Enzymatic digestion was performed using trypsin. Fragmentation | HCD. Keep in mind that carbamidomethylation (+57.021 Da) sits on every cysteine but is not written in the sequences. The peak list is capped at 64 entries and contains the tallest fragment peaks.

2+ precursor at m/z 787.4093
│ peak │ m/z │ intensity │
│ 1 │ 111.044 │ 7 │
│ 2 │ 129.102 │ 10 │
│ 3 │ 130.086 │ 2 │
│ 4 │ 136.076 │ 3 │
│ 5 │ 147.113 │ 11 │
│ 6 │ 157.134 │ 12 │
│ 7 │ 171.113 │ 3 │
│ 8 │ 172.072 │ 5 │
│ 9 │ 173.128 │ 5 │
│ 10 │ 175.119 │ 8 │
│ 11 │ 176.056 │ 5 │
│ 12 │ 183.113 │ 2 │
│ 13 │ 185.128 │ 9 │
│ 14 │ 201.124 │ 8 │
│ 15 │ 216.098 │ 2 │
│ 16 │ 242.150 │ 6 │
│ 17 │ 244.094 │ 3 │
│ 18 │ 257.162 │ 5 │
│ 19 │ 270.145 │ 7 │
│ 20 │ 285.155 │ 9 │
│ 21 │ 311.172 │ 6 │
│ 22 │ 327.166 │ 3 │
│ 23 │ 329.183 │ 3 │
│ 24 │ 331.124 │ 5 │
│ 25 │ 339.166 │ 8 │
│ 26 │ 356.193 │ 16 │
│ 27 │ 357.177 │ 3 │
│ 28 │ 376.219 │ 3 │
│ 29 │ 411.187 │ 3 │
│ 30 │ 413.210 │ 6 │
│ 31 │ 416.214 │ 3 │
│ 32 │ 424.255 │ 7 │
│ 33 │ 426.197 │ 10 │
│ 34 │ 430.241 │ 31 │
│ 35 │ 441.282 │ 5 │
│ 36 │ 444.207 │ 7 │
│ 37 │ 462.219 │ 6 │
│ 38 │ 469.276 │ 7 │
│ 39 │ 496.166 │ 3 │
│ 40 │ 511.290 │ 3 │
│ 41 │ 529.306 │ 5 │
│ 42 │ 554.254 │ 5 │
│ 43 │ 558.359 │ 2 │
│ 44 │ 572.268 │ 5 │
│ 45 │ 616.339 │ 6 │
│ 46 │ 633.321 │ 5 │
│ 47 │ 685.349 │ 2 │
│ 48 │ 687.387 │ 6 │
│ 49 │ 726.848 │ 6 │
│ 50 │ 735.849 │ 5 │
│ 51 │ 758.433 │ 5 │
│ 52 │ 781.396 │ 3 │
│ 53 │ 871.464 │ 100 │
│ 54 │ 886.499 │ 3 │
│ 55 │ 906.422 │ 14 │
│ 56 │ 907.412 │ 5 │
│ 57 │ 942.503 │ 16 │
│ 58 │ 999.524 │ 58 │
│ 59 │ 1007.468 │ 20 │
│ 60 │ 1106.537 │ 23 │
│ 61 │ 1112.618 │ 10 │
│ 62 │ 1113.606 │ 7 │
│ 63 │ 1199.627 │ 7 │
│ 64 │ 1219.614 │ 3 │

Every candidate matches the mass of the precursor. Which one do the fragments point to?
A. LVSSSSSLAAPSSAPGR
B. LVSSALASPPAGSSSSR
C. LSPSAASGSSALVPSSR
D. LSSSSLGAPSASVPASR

Choice D (LSSSSLGAPSASVPASR).

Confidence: 90%
Fragment annotation: 171.113 -> LG internal; 173.128 -> a2; 175.119 -> y1; 183.113 -> b2-H2O; 201.124 -> b2; 242.150 -> LGA internal; 270.145 -> b3-H2O; 327.166 -> APSA internal; 329.183 -> SLGA internal; 357.177 -> b4-H2O; 413.210 -> y4-NH3; 430.241 -> y4; 444.207 -> b5-H2O; 462.219 -> b5; 529.306 -> y5; 616.339 -> y6; 685.349 -> b8-H2O; 687.387 -> y7; 871.464 -> y9; 942.503 -> y10; 999.524 -> y11; 1112.618 -> y12; 1199.627 -> y13